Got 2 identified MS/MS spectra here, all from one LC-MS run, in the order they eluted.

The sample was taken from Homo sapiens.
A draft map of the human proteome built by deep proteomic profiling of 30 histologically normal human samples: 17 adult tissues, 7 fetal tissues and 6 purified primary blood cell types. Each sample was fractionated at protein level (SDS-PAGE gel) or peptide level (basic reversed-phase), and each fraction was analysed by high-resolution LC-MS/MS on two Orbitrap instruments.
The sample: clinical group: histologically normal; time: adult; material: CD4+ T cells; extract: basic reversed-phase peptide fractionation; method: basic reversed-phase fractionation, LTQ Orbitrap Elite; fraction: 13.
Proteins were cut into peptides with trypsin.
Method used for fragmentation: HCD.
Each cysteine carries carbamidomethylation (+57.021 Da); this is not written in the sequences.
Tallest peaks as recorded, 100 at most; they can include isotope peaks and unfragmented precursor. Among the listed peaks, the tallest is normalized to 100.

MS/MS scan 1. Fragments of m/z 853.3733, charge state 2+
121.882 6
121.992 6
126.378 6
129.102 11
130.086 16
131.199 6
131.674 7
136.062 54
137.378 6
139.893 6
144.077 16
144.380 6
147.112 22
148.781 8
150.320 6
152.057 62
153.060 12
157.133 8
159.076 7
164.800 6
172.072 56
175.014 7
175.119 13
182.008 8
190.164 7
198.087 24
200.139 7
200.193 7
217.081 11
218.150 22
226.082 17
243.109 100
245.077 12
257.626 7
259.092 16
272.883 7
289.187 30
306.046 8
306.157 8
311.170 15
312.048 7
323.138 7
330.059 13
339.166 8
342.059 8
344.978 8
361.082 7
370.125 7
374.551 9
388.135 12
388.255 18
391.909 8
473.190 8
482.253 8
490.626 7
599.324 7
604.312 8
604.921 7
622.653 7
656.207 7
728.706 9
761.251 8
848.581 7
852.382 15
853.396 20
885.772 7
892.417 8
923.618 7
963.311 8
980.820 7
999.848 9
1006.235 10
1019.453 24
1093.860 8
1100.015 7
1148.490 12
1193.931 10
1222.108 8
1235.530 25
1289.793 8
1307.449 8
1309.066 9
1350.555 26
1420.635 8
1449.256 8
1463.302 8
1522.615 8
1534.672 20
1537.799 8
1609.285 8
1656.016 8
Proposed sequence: (carb)-QALDSEEEEEDVAAK - firm, 99%
Mods: carbamylation on the N-terminus
Explained peaks:
129.102 → y1-H2O
130.086 → y1-NH3
144.077 → a1
147.112 → y1
172.072 → b1
200.139 → y2-H2O
218.150 → y2
226.082 → b2-NH3
243.109 → b2
289.187 → y3
339.166 → b3-NH3
370.125 → int EEE-H2O
388.135 → int EEE
388.255 → y4
473.190 → int EEDV
1019.453 → y9
1148.490 → y10
1235.530 → y11
1350.555 → y12
1534.672 → y14

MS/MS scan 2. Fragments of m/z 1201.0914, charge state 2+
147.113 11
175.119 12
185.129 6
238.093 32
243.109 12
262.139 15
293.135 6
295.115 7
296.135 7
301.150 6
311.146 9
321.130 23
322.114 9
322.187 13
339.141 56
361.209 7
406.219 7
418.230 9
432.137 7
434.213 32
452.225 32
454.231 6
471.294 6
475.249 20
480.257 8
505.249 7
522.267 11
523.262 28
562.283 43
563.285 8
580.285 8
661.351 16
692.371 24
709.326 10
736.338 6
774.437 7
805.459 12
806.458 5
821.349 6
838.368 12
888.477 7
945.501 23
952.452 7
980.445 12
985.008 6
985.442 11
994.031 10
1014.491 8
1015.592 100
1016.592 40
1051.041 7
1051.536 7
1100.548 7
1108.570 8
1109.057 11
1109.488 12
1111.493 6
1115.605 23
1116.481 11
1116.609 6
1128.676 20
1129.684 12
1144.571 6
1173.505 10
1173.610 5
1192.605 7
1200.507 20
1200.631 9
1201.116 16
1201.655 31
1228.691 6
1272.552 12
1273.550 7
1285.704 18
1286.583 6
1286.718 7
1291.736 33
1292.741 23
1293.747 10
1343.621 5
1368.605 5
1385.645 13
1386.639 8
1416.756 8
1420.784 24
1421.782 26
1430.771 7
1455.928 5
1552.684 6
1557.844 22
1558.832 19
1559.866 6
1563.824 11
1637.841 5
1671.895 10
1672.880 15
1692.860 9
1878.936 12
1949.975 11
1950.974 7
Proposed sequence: (carb)-GHTLAGEEFMGLGLGNLVSGGVDK - firm, 99%
Mods: carbamylation on the N-terminus
Explained peaks:
147.113 → y1
185.129 → int LA
238.093 → b2
262.139 → y2
301.150 → int VSGG
311.146 → a3
321.130 → b3-H2O
339.141 → b3
361.209 → y3
418.230 → y4
434.213 → b4-H2O
452.225 → b4
475.249 → y5
505.249 → b5-H2O
523.262 → b5
562.283 → y6
563.285 → y6 isotope
580.285 → b6
661.351 → y7
709.326 → b7
774.437 → y8
838.368 → b8
888.477 → y9
945.501 → y10
985.442 → b9
1115.605 → y12
1116.481 → b10
1116.609 → y12 isotope
1173.505 → b11
1228.691 → y13
1285.704 → y14
1286.583 → b12
1416.756 → y15
1563.824 → y16
1692.860 → y17
1878.936 → y19
1949.975 → y20
1950.974 → y20 isotope